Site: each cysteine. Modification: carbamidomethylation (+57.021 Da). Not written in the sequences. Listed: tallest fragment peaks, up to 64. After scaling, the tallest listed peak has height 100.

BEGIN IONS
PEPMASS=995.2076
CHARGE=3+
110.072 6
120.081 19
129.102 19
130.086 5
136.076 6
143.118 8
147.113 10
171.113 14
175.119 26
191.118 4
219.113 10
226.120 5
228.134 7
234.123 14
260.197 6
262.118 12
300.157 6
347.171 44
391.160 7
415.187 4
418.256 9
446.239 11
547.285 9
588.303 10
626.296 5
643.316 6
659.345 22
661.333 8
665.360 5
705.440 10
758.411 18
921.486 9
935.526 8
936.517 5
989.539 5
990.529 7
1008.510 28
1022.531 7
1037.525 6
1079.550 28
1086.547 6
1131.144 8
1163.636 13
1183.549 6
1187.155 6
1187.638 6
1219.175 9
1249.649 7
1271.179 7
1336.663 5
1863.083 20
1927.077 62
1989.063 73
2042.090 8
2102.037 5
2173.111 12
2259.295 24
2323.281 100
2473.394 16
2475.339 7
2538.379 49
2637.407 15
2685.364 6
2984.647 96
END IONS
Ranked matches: {"FAQVTNPAIDPLREGLVM[+15.9949]SLEVNIGKR": "90%"}
Precursor error: +1.6 ppm; Backbone bonds with an ion: 8 of 26; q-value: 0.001; Residues whose order the peaks leave open: F1-A2, P7-I9, P11-K26
Peak identities: 2323.281 [y21] | 1927.077 [y17] | 2538.379 [y23] | 347.171 [b3] | 175.119 [y1] | 2259.295 [y21-CH4SO] | 1863.083 [y17-CH4SO] | 120.081 [imm F] | 2637.407 [y24] | 446.239 [b4] | 219.113 [b2] | 1219.175 [y22^2] | 547.285 [b5] | 661.333 [b6] | 2042.090 [y18] | 1249.649 [b12-H2O] | 300.157 [internal AID] | 643.316 [b6-H2O] | 989.539 [parent-NH3^3] | 191.118 [a2]

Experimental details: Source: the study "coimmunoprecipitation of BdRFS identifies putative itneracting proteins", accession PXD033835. Species: Brachypodium distachyon. Sample details: material: leaf; health: healthy; extract: co-immunoprecipitation eluate, in-gel trypsin digest. Protease: trypsin. What were the spectra measured on? Q Exactive HF. Fragment m/z values are singly charged equivalents where a charge could be assigned, and as recorded otherwise.